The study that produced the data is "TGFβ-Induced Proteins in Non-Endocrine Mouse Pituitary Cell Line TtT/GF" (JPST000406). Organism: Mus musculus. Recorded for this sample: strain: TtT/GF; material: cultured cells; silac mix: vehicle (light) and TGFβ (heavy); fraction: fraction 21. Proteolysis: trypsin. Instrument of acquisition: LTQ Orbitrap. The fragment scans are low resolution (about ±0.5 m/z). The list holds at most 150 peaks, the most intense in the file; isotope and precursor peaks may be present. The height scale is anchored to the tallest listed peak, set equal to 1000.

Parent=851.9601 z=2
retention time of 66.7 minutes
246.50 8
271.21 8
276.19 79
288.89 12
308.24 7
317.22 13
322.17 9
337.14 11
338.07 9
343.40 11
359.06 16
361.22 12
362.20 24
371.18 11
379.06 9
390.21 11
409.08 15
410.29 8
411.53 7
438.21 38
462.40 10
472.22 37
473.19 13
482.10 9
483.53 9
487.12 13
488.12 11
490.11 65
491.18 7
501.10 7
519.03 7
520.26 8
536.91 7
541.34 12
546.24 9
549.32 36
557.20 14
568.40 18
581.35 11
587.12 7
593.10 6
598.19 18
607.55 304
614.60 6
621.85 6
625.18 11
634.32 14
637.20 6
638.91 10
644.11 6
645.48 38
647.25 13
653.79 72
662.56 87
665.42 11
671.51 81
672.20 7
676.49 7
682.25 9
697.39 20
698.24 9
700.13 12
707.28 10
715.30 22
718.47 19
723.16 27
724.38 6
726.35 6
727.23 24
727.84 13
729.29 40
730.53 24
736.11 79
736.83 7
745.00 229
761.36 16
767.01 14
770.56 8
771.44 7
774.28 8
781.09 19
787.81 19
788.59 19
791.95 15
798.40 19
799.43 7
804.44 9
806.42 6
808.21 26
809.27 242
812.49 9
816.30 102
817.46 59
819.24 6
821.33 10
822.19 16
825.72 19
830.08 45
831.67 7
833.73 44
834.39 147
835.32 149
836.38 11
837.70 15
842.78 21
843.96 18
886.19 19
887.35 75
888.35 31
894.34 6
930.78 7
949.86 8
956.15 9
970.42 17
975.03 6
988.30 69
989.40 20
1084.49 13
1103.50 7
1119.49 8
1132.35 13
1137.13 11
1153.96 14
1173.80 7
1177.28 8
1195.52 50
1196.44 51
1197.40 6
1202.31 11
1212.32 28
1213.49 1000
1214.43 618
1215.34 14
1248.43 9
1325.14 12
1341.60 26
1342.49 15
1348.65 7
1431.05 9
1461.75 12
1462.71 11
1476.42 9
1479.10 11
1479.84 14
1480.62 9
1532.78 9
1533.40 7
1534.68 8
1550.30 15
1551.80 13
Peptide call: TLFQPQTGTYQTLAK(+6)
Certainty: very strong
Modifications: a heavy SILAC label on K15; Protein match: SEC24 homolog C, COPII coat complex component (Sec24c, G3X972); Residues: 673-687; Protein's organism: Mus musculus; Measured neutral mass: 1701.906 Da; Order not shown by the fragments: T1-L2, P5-Q6, G8-T9, Y10-Q11, T12-K15
Assigned peaks: b3 = 362.20 | y4 = 438.21 | b4-H2O = 472.22 | b4 = 490.11 | b4 isotope = 491.18 | y5-NH3 = 549.32 | y11++ = 607.55 | y12-H2O++ = 662.56 | y12++ = 671.51 | b6 = 715.30 | y6 = 729.29 | y13++ = 745.00 | b7 = 816.30 | b7 isotope = 817.46 | precursor-H2O++ = 842.78 | y8 = 887.35 | y8 isotope = 888.35 | y9 = 988.30 | y9 isotope = 989.40 | y11-H2O = 1195.52 | y11-NH3 = 1196.44 | y11-NH3 isotope = 1197.40 | y11 = 1213.49 | y11 isotope = 1214.43 | y12 = 1341.60 | y12 isotope = 1342.49